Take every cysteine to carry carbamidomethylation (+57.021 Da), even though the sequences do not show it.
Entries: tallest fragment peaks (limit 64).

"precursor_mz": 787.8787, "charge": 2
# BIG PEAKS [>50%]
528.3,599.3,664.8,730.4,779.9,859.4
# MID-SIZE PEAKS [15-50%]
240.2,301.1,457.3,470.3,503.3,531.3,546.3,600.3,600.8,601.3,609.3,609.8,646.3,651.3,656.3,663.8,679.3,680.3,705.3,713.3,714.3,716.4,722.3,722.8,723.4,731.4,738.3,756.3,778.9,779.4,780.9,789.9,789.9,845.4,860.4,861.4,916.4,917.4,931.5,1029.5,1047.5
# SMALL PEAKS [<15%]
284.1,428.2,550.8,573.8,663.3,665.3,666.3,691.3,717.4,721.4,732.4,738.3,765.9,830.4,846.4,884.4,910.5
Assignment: KEAQAAMEGLNGQDL (confidence 99%)
Mods: none | Mass error: +1.4 ppm | Intensity explained: 46% | From protein: RNA-binding protein 8A (RBM8A, Q9Y5S9) | Observed mass: 1573.743 Da
Fragment ions: y5 (546.3), y7 (716.4), y8 (845.4), y10 (1047.5), b4 (457.3), b5 (528.3), b6 (599.3), b7 (730.4), b8 (859.4), b9 (916.4), b10 (1029.5), b12²⁺ (600.8), b13²⁺ (664.8), b2-H2O (240.2), a3 (301.1), b7-NH3 or b14-H2O²⁺ (713.3), parent-H2O²⁺ (778.9), y7 M+1 (717.4), b7 M+1 (731.4), y8 M+1 (846.4), b8 M+1 (860.4)

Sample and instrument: Sampled organism(s): Homo sapiens. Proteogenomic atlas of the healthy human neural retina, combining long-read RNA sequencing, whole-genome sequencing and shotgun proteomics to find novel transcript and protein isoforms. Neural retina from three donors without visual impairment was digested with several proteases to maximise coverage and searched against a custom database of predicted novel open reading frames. Sample conditions: material: neural retina; clinical group: healthy (no visual impairment). For digestion, chymotrypsin was used. MS used: timsTOF Pro 2. Fragment m/z values are accurate only to about 0.5.